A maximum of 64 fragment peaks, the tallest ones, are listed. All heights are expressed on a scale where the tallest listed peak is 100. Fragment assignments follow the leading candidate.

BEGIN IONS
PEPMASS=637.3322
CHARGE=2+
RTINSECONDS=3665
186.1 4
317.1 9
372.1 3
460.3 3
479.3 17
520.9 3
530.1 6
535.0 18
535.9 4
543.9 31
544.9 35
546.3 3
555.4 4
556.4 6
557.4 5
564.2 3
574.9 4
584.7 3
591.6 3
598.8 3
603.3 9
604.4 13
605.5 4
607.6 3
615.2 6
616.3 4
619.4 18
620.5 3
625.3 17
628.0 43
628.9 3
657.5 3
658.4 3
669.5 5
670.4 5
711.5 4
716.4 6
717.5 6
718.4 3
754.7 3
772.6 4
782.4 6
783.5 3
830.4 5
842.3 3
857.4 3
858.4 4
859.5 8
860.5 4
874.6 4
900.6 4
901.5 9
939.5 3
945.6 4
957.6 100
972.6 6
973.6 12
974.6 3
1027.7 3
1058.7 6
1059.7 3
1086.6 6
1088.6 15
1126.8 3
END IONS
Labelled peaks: 658.4 y5+ | 957.6 y8+ +PTT | 479.3 y8++ | 1088.6 y9+ +M | 544.9 y9++ | 186.1 b2+ +[+57.0215]-GA | 317.1 b3+ +M | 857.4 b8+ | 939.5 y8-H2O+ | 711.5 b7-H2O+ | 628.0 p-H2O++
Peptide candidates:
- [+57.0215]-GAMPTTIQELR (prob. 0.65)
Observed mass: 1272.650 Da

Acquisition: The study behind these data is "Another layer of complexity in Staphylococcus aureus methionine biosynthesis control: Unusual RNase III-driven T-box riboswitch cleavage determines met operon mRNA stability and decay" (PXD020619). The sample material stems from Staphylococcus aureus subsp. aureus str. Newman. enzyme=trypsin. Note that fragmentation was by CID. Fragment masses are of low resolution, good to about 0.5 m/z.